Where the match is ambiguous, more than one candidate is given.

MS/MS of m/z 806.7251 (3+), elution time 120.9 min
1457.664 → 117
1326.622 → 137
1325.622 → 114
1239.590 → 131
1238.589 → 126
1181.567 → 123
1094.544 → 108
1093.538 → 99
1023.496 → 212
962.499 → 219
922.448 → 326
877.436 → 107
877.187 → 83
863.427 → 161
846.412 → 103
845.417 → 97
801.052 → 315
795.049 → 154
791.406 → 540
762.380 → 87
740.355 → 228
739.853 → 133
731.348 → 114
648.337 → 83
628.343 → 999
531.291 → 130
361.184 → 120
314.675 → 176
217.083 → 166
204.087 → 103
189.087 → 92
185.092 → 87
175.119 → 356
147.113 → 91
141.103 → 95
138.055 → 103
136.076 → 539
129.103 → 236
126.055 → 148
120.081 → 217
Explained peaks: 136.076 (immonium Y); 175.119 (y1+); 314.675 (y6++); 361.184 (y3+); 531.291 (y5+); 628.343 (y6+); 648.337 (b5+); 739.853 (b14-H2O++); 740.355 (b14-H2O++ M+1); 762.380 (b6+); 791.406 (y7+); 801.052 (p-NH3+++); 845.417 (b7-H2O+); 863.427 (b7+); 922.448 (y8+); 962.499 (b8+); 1023.496 (y9+); 1093.538 (b9+); 1094.544 (b9+ M+1); 1181.567 (y11+); 1238.589 (y12+); 1239.590 (y12+ M+1); 1325.622 (y13+); 1326.622 (y13+ M+1)
Candidate: [Carbamidomethyl]-KDLYANTVMSGGTTMYPGIADR
Confidence in the match: very weak
Lower-ranked matches: KD[Carbamidomethyl]LYANTVMSGGTTMYPGIADR [very weak]
Measured neutral mass: 2417.153 Da

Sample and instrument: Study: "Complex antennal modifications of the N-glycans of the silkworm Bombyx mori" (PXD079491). The sample was sourced from Bombyx mori. Sample details: extract: HILIC glycopeptide enrichment, trypsin in-solution digest. Digestion of the proteins employed trypsin. Run on Q Exactive HF, fragmented with HCD.